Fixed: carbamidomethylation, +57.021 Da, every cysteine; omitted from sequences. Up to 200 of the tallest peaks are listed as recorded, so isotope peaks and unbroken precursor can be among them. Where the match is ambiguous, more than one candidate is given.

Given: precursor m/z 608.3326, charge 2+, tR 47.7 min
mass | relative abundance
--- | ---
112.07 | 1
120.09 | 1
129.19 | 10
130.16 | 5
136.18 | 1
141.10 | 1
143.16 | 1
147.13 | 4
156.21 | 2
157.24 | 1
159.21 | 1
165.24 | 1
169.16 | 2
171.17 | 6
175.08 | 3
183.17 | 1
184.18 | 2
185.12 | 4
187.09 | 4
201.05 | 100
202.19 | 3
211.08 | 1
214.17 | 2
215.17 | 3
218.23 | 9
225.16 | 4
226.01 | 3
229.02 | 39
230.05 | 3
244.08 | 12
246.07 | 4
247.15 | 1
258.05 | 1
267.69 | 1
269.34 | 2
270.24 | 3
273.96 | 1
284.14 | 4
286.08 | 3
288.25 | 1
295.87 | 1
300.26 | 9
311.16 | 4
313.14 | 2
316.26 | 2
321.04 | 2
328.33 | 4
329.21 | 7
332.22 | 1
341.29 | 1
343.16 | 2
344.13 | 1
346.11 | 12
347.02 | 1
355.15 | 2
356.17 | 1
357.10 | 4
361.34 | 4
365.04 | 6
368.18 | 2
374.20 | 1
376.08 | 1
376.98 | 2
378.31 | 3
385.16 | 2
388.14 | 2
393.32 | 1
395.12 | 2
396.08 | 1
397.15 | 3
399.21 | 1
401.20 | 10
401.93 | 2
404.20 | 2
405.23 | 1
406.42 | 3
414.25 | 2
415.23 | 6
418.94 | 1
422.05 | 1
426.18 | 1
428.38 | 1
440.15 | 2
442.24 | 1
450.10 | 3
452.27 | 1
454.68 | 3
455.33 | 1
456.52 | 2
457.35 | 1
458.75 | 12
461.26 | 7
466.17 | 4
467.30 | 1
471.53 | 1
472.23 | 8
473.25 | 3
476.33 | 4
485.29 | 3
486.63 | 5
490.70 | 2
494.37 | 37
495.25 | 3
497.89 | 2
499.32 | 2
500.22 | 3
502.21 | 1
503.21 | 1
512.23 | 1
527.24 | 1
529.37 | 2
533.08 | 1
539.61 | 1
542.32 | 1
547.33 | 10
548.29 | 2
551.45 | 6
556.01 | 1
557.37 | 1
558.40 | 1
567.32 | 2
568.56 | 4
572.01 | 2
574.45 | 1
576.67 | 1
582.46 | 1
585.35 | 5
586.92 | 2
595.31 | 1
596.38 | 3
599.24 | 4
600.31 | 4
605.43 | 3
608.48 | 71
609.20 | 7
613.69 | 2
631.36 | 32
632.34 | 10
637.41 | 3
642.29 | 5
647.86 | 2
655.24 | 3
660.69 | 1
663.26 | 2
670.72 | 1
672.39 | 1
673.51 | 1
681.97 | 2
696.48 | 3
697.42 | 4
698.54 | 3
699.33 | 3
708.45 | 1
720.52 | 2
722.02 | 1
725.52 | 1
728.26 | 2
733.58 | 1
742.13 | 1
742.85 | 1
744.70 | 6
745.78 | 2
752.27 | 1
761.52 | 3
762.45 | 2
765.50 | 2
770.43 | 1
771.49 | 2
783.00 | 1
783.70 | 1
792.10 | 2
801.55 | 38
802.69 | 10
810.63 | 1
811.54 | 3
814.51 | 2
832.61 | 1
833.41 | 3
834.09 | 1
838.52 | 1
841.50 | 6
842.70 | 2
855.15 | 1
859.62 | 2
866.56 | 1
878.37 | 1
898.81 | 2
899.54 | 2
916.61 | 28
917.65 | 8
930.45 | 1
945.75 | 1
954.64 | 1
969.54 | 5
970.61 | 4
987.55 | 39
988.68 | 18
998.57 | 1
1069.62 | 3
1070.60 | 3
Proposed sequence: DIADGLGLDKAK
P(correct): 99%
Intensity explained: 52%
Backbone bonds with an ion: 10 of 11
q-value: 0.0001
Neutral mass: 1214.651 Da
Interpreted peaks: 201.05 a2, 229.02 b2, 987.55 y10, 801.55 y8, 494.37 y10²⁺, 631.36 y6, 916.61 y9, 988.68 y10 iso1, 458.75 y9²⁺, 346.11 y3, 632.34 y6 iso1, 129.19 y1-H2O, 802.69 y8 iso1, 401.20 y8²⁺, 218.23 y2, 300.26 b3, 917.65 y9 iso1, 472.23 b5, 461.26 y4, 329.21 y3-NH3, 415.23 b4, 642.29 b7, 969.54 y10-H2O, 585.35 b6, 147.13 y1, 1069.62 b11, 473.25 b5 iso1, 1070.60 b11 iso1, 397.15 b4-H2O, 567.32 b6-H2O

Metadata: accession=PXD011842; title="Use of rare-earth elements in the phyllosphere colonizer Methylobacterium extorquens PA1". Source species: Methylorubrum extorquens PA1. Experimental condition: strain: PA1; material: bacterial cells. Proteolysis: trypsin. Acquisition details: instrument Orbitrap Fusion, fragmentation HCD. Expect fragment mass errors of up to 0.5 m/z.